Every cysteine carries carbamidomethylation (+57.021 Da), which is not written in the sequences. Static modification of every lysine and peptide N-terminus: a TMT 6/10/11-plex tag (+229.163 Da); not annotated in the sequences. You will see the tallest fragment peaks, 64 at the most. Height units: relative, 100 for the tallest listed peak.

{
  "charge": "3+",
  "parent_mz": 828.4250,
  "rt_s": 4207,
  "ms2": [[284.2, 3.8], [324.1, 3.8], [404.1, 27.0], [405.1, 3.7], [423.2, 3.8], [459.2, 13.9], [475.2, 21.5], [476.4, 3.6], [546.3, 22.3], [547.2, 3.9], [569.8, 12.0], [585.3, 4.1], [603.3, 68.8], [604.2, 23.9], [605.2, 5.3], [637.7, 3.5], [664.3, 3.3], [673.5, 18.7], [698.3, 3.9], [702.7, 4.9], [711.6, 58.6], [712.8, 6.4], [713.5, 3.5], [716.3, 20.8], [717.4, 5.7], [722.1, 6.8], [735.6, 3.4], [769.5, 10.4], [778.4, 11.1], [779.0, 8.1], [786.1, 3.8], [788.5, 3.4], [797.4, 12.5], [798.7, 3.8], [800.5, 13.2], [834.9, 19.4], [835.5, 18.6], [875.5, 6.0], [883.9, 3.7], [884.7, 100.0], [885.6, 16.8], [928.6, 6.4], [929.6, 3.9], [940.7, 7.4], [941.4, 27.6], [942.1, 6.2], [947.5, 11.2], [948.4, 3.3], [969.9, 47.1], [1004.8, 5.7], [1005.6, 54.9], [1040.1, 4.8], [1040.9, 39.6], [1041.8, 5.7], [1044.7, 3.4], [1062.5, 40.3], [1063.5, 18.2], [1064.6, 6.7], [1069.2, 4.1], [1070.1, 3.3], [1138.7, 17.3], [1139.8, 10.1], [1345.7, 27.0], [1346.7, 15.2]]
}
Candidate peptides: {"SAAPDEFDPDAPLIVLGAAGDGR": "99%"}
Formula: C106[13C]4H172N27[15N]O37
Theoretical neutral mass: 2482.2543 Da
Precursor mass error: -0.4 ppm
Bond coverage: 14 of 22
Matched peaks:
- 404.1: y(4)
- 405.1: y(4) M+1
- 459.2: b(3)
- 475.2: y(5)
- 546.3: y(6)
- 547.2: y(6) M+1
- 569.8: y(12)++
- 585.3: y(7)-H2O
- 603.3: y(7)
- 604.2: y(7) M+1
- 664.3: b(11)-H2O++
- 673.5: b(11)++
- 698.3: y(8)-H2O
- 711.6: y(15)++
- 716.3: y(8)
- 717.4: y(8) M+1
- 722.1: b(12)++
- 778.4: b(13)++
- 797.4: y(9)-H2O
- 800.5: b(6)
- 834.9: b(14)++
- 875.5: b(15)-H2O++
- 884.7: b(15)++
- 928.6: y(10)
- 929.6: y(10) M+1
- 941.4: b(16)++
- 947.5: b(7)
- 948.4: b(7) M+1
- 969.9: b(17)++
- 1040.9: b(19)++
- 1062.5: b(8)
- 1063.5: b(8) M+1
- 1069.2: b(20)++
- 1138.7: y(12)
- 1139.8: y(12) M+1
- 1345.7: b(11)
- 1346.7: b(11) M+1

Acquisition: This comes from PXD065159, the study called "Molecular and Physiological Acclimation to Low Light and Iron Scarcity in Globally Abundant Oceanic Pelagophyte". Organism of origin: Pelagomonas calceolata. Sample conditions: strain: CCMP1756; material: cells; medium: Aquil synthetic seawater; mixed conditions: iron replete, deplete and resupply at high and low light, day and night, plus pooled reference; fraction: 4. Proteins were proteolysed with trypsin. Acquisition: CID on LTQ Orbitrap Velos. Fragments were measured at unit resolution, so match them within 0.5 m/z.